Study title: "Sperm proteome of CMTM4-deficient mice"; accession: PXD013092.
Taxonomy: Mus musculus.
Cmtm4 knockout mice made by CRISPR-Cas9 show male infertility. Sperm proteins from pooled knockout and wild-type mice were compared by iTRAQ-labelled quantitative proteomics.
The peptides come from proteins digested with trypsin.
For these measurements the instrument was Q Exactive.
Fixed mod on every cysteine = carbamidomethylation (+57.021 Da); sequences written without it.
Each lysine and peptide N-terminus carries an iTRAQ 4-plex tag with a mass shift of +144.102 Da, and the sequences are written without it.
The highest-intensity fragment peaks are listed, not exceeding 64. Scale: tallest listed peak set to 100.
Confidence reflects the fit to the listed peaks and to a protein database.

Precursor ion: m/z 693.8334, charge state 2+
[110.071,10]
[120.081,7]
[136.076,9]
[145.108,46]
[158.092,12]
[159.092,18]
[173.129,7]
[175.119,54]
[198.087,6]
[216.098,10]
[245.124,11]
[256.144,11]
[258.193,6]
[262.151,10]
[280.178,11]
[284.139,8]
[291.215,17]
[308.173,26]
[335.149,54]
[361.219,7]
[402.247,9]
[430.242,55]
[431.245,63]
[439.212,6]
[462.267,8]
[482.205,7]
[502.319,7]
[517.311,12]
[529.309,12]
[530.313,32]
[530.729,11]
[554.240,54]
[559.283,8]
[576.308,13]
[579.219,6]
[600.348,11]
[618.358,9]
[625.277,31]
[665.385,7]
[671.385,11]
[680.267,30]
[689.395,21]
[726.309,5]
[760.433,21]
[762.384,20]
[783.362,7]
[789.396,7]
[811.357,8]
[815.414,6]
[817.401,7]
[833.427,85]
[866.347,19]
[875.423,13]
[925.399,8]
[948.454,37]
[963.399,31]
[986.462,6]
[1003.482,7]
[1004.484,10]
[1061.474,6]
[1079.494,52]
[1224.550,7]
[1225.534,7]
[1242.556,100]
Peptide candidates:
1. YMDAWNTVSR: very strong, 99%
Mods: only the fixed ones | Calculated mass: 1385.6520 Da | Precursor error: +0.2 ppm | Explained intensity: 46% | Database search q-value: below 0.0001 | Species: Mus musculus | Order not shown by the fragments: none
Annotated peaks: y7 (833.427), y1 (175.119), b3 (554.240), y9 (1079.494), intact tag (145.108), y8 (948.454), b4 (625.277), b1 (308.173), y6 (762.384), W immonium (159.092), y5 (576.308), y1-NH3 (158.092), a1 (280.178), y2-NH3 (245.124), y2 (262.151), internal-NT (216.098), Y immonium (136.076), b6 (925.399), y4 (462.267), y5-NH3 (559.283), b5 (811.357), y3 (361.219), a5 (783.362), internal-NT-H2O (198.087), y7-H2O (815.414), y9-H2O (1061.474), b2 (439.212)